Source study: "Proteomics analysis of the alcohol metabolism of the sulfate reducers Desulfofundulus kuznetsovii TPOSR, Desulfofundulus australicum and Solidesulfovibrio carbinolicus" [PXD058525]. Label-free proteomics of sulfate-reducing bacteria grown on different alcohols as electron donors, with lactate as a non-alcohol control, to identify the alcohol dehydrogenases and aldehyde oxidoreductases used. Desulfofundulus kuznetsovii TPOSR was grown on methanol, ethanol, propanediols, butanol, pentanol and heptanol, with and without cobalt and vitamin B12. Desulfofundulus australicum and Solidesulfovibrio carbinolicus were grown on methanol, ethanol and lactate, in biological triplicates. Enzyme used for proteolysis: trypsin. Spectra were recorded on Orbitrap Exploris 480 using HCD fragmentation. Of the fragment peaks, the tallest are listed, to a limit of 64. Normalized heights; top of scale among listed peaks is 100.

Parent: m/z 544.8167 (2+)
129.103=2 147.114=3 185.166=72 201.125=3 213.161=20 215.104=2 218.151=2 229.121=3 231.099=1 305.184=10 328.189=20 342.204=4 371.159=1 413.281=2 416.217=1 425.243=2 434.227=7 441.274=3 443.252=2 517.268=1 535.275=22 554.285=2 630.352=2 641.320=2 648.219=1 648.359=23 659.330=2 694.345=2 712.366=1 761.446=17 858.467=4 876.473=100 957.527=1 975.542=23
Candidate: IVDLLTESAK
Estimated probability: 0.99
PTMs: none; Formula: C48H85N11O17; Cleavages seen: 9 of 9; From protein: Adenylosuccinate synthetase (purA, A0A4P6HPE7); Position in protein: 31-40; Residues the ladder does not order: none
Ion assignments: 147.114 -> y1; 218.151 -> y2; 305.184 -> y3; 434.227 -> y4; 535.275 -> y5; 648.359 -> y6; 761.446 -> y7; 876.473 -> y8; 975.542 -> y9; 213.161 -> b2; 328.189 -> b3; 441.274 -> b4; 129.103 -> y1-H2O; 201.125 -> y2-NH3; 416.217 -> y4-H2O; 517.268 -> y5-H2O; 630.352 -> y6-H2O; 858.467 -> y8-H2O; 957.527 -> y9-H2O; 185.166 -> a2; 413.281 -> a4; 215.104 -> VD internal; 229.121 -> DL internal; 231.099 -> TE internal; 342.204 -> DLL internal; 443.252 -> DLLT internal